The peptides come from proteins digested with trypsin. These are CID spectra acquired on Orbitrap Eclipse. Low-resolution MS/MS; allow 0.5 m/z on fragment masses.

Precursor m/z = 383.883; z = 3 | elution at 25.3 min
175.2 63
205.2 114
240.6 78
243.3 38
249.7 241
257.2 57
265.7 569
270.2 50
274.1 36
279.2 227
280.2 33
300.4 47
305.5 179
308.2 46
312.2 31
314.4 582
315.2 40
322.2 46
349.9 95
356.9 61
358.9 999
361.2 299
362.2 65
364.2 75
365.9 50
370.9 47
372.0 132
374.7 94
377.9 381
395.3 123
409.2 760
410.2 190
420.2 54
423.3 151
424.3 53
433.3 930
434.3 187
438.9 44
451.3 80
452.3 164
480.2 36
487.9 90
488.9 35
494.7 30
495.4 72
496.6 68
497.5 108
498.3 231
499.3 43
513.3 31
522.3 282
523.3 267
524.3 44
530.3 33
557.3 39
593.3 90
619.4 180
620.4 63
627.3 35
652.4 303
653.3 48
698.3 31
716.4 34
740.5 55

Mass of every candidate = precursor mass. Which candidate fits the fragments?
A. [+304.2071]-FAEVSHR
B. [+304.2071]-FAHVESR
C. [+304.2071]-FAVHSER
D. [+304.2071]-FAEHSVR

D, namely [+304.2071]-FAEHSVR. For the b and y ions, the match counts are 12 for A, 8 for B, 9 for C and 15 for D.

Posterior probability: 99%
Annotated peaks:
175.2	y1
249.7	y4++
274.1	y2
314.4	y5++
349.9	y6++
361.2	y3
362.2	y3 isotope
377.9	parent-H2O+++
395.3	b4++
438.9	b5++
452.3	b1
498.3	y4
499.3	y4 isotope
627.3	y5
652.4	b3
653.3	b3 isotope
698.3	y6